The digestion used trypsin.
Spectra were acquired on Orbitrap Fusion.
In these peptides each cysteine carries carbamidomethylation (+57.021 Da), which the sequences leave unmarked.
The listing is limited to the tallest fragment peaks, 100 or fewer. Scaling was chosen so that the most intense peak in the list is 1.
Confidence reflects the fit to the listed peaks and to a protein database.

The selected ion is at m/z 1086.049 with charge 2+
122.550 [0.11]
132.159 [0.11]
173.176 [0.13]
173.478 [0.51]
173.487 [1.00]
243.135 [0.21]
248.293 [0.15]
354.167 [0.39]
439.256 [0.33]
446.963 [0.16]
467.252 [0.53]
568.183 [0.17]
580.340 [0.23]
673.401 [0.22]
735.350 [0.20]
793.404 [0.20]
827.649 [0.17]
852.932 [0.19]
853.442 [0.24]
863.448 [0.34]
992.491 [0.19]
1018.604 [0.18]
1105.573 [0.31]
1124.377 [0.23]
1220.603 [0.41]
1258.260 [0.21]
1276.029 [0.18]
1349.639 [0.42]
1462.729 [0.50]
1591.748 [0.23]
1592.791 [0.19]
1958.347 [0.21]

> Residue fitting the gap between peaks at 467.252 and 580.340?
The residue matching the gap of 113.088 is leucine or isoleucine (L/I), residue mass 113.084.

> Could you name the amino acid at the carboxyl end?
It is arginine (R).

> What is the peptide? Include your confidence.
- (-17.03)-QIEILELEDLEKECSLAR, 99%

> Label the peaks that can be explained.
243.135	int(IE)
354.167	b3
439.256	a4
467.252	b4
580.340	b5
735.350	y6
852.932	y14++
863.448	y7
992.491	y8
1105.573	y9
1220.603	y10
1349.639	y11
1462.729	y12